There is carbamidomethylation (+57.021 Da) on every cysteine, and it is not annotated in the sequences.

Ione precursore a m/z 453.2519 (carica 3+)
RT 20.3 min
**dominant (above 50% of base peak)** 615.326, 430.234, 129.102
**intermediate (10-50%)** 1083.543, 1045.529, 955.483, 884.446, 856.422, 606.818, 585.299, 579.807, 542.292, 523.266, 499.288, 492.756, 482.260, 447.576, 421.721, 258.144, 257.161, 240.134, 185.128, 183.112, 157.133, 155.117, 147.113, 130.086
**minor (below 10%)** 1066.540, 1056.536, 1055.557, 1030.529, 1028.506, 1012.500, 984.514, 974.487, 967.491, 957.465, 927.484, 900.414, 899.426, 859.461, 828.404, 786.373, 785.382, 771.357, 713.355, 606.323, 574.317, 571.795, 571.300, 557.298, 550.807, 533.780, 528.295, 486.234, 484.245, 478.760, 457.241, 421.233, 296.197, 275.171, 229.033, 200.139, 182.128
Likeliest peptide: KALADEREAVQK
Posterior probability: 99%
Competing matches: -
Modified residues: none; Formula: C57H100N18O20; Monoisotopic mass: 1356.7361 Da; Intensity explained: 75%; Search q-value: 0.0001; Observed mass: 1356.734 Da; Order taken from the database: E6-R7
Annotated peaks:
129.102 y1-18
130.086 y1-17
147.113 y1
157.133 int. AL-28
182.128 b2-18
183.112 b2-17
185.128 int. AL
200.139 b2
257.161 y2-18
258.144 y2-17
275.171 y2
296.197 b3-17
421.233 y7-18^2+
421.721 y7-17^2+
430.234 y7^2+
447.576 p-17^3+
457.241 b8^2+
482.260 b5-17
484.245 b9-17^2+
492.756 b9^2+
499.288 b5
523.266 y9^2+
533.780 b10-17^2+
542.292 b10^2+
557.298 y5-17
571.300 y10-17^2+
574.317 y5
579.807 y10^2+
606.323 b11^2+
606.818 y11-17^2+
615.326 y11^2+
859.461 y7
957.465 y8-17
967.491 b9-17
974.487 y8
984.514 b9
1028.506 y9-17
1045.529 y9

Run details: Source organism: Homo sapiens. Recorded for this sample: material: frontal cortex; clinical group: Alzheimer's disease. Digestion was done with Lys-N. Fragment spectra were generated by HCD and measured on Orbitrap Eclipse.